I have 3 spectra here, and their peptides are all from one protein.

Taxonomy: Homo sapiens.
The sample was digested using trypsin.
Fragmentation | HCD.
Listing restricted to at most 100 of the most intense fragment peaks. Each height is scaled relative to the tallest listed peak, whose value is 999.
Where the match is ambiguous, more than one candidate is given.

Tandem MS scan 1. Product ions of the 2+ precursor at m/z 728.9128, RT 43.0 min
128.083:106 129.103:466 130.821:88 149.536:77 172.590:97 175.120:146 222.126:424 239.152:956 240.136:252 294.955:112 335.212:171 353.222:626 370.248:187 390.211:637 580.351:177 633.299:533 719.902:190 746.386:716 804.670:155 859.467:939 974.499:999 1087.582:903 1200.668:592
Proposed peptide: QKILDLLNEGSAR 0.99
Fragment matches: 175.120 = y1+, 239.152 = b2-H2O+, 240.136 = b2-NH3+, 353.222 = b3-NH3+, 370.248 = b3+, 390.211 = y4+, 580.351 = b5-H2O+, 633.299 = y6+, 719.902 = prec-H2O++, 746.386 = y7+, 859.467 = y8+, 974.499 = y9+, 1087.582 = y10+, 1200.668 = y11+

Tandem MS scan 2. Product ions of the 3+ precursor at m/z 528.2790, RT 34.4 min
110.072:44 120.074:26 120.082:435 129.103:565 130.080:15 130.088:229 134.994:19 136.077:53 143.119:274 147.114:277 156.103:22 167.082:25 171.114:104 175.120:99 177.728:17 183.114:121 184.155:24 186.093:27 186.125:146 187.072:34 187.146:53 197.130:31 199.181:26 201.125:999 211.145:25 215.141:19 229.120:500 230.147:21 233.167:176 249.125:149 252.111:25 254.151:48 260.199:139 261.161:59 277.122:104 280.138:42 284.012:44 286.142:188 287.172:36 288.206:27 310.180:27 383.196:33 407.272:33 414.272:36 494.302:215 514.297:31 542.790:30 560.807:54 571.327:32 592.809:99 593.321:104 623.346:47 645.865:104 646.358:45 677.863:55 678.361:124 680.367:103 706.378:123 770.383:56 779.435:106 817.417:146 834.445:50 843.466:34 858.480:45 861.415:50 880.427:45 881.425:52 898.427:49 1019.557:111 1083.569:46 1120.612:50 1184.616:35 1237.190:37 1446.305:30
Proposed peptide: VEGITGKQM(ox)ESFLK 0.99
Fragment matches: 120.082 = immonium F, 129.103 = y1-H2O+, 130.088 = y1-NH3+, 143.119 = int GI-CO, 147.114 = y1+, 171.114 = int GI, 186.125 = int GK, 187.072 = int EG, 187.146 = int IT-CO, 197.130 = int IT-H2O, 201.125 = a2+, 215.141 = int IT, 229.120 = b2+, 233.167 = int FL-CO, 260.199 = y2+, 261.161 = int FL, 286.142 = b3+, 287.172 = int TGK, 407.272 = y3+, 494.302 = y4+, 560.807 = y10-CH4SO++, 592.809 = y10++, 623.346 = y5+, 645.865 = y12-CH4SO++, 677.863 = y12++, 770.383 = y6+, 834.445 = y7-CH4SO+, 880.427 = y7-H2O+, 881.425 = y7-NH3+, 1019.557 = y9-CH4SO+, 1083.569 = y9+, 1120.612 = y10-CH4SO+, 1184.616 = y10+

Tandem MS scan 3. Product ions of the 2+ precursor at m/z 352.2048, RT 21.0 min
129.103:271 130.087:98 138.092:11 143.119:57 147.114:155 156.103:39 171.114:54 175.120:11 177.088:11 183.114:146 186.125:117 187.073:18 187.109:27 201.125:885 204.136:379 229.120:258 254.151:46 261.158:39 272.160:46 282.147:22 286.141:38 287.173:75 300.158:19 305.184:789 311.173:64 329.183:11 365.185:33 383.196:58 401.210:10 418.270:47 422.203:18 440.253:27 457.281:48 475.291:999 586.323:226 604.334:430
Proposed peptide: VEGITGK 0.99
Fragment matches: 129.103 = y1-H2O+, 130.087 = y1-NH3+, 143.119 = int GI-CO, 147.114 = y1+, 171.114 = int GI, 186.125 = y2-H2O+, 187.073 = int EG, 187.109 = y2-NH3+, 201.125 = a2+, 204.136 = y2+, 229.120 = b2+, 254.151 = int GIT-H2O, 272.160 = int GIT, 282.147 = int EGI-H2O, 286.141 = b3+, 287.173 = y3-H2O+, 300.158 = int EGI, 305.184 = y3+, 329.183 = int GITG, 418.270 = y4+, 457.281 = y5-H2O+, 475.291 = y5+, 586.323 = y6-H2O+, 604.334 = y6+

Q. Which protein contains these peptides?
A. Kinesin-like protein KIF22 (KIF22, Q14807).

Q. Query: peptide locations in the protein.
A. QKILDLLNEGSAR (590-602), VEGITGK (637-643), VEGITGKQMESFLK (637-650).

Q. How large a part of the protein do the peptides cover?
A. Of 665 residues, they cover 27 (4%).